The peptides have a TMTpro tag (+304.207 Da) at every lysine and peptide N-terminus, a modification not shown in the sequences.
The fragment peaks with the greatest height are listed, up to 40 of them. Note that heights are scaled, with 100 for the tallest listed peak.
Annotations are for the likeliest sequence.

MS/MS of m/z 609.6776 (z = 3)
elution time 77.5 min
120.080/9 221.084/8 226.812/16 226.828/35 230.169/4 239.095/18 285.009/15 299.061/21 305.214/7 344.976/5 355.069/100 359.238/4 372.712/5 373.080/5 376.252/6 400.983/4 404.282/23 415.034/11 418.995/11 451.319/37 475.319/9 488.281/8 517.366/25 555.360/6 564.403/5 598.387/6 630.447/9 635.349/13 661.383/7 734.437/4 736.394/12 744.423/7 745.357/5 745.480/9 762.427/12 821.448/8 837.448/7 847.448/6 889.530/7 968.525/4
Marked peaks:
| m/z | ion |
|---|---|
| 359.238 | y3+ +IAR |
| 488.281 | y4+ +E |
| 635.349 | y5+ +F |
| 736.394 | y6+ +T |
| 837.448 | y7+ +T |
| 404.282 | b1+ +V |
| 517.366 | b2+ +I |
| 630.447 | b3+ +L |
| 745.480 | b4+ +D |
| 889.530 | b6+ +SG |
| 120.080 | imm F |
| 305.214 | tag ion |
Best candidate: VILDSGTTTFEIAR (0.99)
PTMs: only the fixed ones
Elemental formula: C75[13C]7H136N18[15N]2O26
Precursor mass error: -0.0 ppm
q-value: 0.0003
Precursor neutral mass: 1826.011 Da
Residues whose order the peaks leave open: S5-G6, I12-R14

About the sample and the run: The protease here was trypsin. Data acquired on Orbitrap Fusion Lumos.